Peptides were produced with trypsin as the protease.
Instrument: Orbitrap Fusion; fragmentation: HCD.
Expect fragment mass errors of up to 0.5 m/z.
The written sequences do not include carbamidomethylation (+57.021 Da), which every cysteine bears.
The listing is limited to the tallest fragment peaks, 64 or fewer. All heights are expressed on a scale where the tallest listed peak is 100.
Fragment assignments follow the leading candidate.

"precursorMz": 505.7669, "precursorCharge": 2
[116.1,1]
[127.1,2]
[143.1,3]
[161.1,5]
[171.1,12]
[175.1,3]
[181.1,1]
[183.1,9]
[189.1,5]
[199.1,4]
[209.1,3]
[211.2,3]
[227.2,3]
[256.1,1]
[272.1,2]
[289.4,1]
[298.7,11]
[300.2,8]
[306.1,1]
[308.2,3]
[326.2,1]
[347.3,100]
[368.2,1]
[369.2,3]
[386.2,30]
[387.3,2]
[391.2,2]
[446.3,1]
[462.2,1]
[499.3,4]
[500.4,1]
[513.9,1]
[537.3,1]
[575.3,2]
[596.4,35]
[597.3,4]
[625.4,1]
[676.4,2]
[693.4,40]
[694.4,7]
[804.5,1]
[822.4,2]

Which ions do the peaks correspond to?
175.1 = y1 +R | 386.2 = y3 +PN | 499.3 = y4 +I | 596.4 = y5 +P | 298.7 = y5 2+ | 693.4 = y6 +P | 347.3 = y6 2+ | 822.4 = y7 +E | 189.1 = b2 +TS | 369.2 = y3-NH3 | 676.4 = y6-NH3 | 171.1 = b2-H2O | 300.2 = b3-H2O | 161.1 = a2 | 500.4 = y4 13C

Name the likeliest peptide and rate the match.
TSEPPIPNR
Conf.: 0.99
Other candidates: none found

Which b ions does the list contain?
b2.

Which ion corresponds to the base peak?
You are looking at y6 2+ at m/z 347.3, which corresponds to the last 6 residues (PPIPNR), charge 2+.

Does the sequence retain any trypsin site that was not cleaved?
Missed sites: 0.

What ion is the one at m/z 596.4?
The identity of the m/z 596.4 peak is y5: the last 5 residues (PIPNR), charge 1+.